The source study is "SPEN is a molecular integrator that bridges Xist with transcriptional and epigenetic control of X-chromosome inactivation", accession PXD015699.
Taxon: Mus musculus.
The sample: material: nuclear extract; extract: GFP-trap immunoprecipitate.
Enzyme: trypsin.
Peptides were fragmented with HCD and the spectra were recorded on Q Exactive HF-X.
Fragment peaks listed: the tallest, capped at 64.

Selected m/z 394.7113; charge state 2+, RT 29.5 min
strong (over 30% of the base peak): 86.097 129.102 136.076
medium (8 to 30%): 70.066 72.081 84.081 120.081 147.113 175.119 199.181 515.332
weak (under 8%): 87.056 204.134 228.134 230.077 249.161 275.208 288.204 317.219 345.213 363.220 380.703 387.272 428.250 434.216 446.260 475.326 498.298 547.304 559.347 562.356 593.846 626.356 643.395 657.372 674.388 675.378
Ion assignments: y1+ 147.113, y2+ 204.134, y3+ 317.219, y4+ 446.260, y5+ 559.347, b2+ 230.077, y1-H2O+ 129.102, y4-H2O+ 428.250, a1+ 87.056, imm. K-NH3 84.081, imm. L/I 86.097
ID: NDLELGK
Probability: 99%
Modified residues: none; Molecular formula: C33H57N9O13; Calculated mass: 787.4076 Da; Precursor error: +0.6 ppm; Precursor neutral mass: 787.408 Da